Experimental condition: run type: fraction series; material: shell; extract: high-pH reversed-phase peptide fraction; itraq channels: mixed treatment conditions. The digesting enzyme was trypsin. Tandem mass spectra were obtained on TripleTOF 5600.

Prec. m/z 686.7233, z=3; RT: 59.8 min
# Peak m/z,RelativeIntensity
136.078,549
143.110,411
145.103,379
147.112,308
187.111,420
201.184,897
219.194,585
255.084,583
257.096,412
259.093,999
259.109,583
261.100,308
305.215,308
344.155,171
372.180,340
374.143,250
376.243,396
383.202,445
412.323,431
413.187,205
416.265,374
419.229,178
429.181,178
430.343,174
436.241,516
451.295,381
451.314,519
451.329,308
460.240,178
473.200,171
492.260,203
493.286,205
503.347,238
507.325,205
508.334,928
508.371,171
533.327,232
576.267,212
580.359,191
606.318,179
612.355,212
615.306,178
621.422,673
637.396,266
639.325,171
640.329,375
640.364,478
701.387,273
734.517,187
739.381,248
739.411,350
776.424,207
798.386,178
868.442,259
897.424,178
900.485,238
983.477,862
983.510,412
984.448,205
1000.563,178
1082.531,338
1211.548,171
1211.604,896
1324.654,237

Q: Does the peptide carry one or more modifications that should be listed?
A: The answer is yes: an iTRAQ 8-plex tag on the N-terminus and an iTRAQ 8-plex tag on K13.

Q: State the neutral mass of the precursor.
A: 2057.148 Da, i.e. (m/z − 1.00728) × 3.

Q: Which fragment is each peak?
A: y1 +K[iTRAQ8plex] at 451.314, y2 +G at 508.334, y3 +L at 621.422, y4 +I at 734.517, b3 +[iTRAQ8plex]-MGF at 640.329, b4 +V at 739.411, b5 +E at 868.442, b6 +D at 983.477, b7 +V at 1082.531, b8 +E at 1211.604, b9 +L at 1324.654, a3 at 612.355

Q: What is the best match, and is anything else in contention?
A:
  [iTRAQ8plex]-MGFVEDVELILGK[iTRAQ8plex], 99%

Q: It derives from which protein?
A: DEAD-box ATP-dependent RNA helicase 7 (Ahy_A05g023890, A0A445D5G6), residues 288 to 300 (not unique: other genes encoding it, 5).

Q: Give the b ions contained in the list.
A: b3, b4, b5, b6, b7, b8 and b9.

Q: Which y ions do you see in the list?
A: y1, y2, y3 and y4.